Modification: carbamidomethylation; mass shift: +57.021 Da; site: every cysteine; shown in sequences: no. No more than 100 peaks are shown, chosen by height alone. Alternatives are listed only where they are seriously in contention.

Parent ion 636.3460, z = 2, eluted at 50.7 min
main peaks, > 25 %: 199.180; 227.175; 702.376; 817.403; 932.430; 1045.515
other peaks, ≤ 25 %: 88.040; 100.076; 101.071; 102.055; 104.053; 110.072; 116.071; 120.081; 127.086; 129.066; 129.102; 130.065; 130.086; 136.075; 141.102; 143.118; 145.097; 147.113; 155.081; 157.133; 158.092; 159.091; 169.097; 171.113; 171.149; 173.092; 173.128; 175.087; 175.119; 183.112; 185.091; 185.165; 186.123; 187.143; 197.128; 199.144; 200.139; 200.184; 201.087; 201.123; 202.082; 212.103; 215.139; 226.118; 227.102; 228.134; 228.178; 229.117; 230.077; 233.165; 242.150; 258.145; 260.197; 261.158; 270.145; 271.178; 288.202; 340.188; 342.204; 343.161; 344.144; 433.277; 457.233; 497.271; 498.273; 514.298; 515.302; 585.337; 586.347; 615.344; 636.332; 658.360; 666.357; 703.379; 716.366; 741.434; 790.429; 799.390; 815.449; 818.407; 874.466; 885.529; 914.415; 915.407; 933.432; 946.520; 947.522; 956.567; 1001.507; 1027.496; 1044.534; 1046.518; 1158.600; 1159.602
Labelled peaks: y1 +R at 175.119, y2 +L at 288.202, y4 +PE at 514.298, y5 +T at 615.344, y6 +S at 702.376, y7 +D at 817.403, y8 +D at 932.430, y9 +L at 1045.515, y10 +L at 1158.600, b2 +LL at 227.175, y1-NH3 at 158.092, y2-NH3 at 271.178, y4-NH3 at 497.271, y7-H2O at 799.390, y8-H2O at 914.415, y9-H2O at 1027.496, a2 at 199.180, LD-CO internal at 201.123, PE internal at 227.102, LD internal at 229.117, PEL internal at 340.188, LLD internal at 342.204, LDD internal at 344.144, immonium D at 88.040, immonium E at 102.055, a2 isotope at 200.184, b2 isotope at 228.178, y4-NH3 isotope at 498.273, y4 isotope at 515.302, y6 isotope at 703.379, y7 isotope at 818.407, y8 isotope at 933.432, y9 isotope at 1046.518, y10 isotope at 1159.602
Best match: LLLDDSTPELR
Probability: 99%
Mods: none
Precursor error: +0.4 ppm
Intensity explained: 70%
Bond coverage: 9 of 10
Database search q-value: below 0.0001
Source protein: Uncharacterized protein (PHATRDRAFT_44908, B7FW30)
Residues: 787-797
Organism: Phaeodactylum tricornutum
Observed mass: 1270.677 Da

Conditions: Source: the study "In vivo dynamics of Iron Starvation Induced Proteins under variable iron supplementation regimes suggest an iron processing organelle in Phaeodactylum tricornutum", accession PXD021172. Source species: Phaeodactylum tricornutum. Recorded for this sample: material: cells. Peptides were generated by digestion with trypsin. MS/MS acquired on Q Exactive Plus.